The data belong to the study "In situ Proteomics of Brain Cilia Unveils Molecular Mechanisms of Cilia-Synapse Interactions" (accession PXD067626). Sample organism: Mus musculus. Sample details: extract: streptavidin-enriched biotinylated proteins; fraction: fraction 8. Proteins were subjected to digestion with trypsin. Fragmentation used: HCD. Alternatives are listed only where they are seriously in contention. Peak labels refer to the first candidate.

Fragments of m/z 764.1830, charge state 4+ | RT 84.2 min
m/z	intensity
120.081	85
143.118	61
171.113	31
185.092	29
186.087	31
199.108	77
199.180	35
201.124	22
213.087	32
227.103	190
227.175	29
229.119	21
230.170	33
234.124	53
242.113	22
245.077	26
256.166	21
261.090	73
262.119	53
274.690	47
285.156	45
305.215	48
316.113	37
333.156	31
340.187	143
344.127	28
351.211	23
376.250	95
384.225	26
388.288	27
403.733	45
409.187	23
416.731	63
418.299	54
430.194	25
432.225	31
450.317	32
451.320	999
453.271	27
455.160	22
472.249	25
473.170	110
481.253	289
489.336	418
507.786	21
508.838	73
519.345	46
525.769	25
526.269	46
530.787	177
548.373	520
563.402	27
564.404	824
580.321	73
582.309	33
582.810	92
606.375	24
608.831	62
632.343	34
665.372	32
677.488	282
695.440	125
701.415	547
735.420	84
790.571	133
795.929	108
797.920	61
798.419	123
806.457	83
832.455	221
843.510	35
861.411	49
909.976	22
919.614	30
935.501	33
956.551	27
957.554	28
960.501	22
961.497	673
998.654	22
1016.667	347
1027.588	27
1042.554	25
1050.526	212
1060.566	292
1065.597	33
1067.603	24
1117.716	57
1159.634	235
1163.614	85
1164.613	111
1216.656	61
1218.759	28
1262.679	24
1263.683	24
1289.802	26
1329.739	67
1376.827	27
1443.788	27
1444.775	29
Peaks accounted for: y1 451.320, y2 564.404, y3 677.488, y4 790.571, y5 919.614, y6 1016.667, y6++ 508.838, y7 1117.716, y8 1218.759, y9 1289.802, y10 1376.827, b1 376.250, b2 489.336, b4 701.415, b5 832.455, b6 961.497, b7 1060.566, b8 1159.634, b9 1216.656, b10 1329.739, b11 1443.788, y6-H2O 998.654, b7-H2O 1042.554, internal GL-CO 143.118, internal GL 171.113, internal PD-CO 185.092, internal TP 199.108, internal LL-CO 199.180, internal EV-CO 201.124, internal PD 213.087, internal PE 227.103, internal LL 227.175, internal EV 229.119, internal NF-CO 234.124, internal VVG 256.166, internal ME 261.090, internal NF 262.119, internal GLN 285.156, internal PEL 340.187, internal PDM 344.127, internal VGLN 384.225, internal GLNF 432.225, internal PELL 453.271, internal PDME 473.170, Imm-F 120.081, whole tag 305.215
Proposed peptide: (+304.21)-ALPDMEVVGLNFSSATTPELLLK(+304.21) (prob. 0.99)
Modifications: a TMTpro tag on the N-terminus and a TMTpro tag on K23
Precursor mass error: +0.4 ppm
Bond coverage: 20 of 22
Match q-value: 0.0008
Source protein: Cytoplasmic dynein 1 heavy chain 1 (Dync1h1, Q9JHU4)
Location: 2609-2631
Neutral mass: 3052.703 Da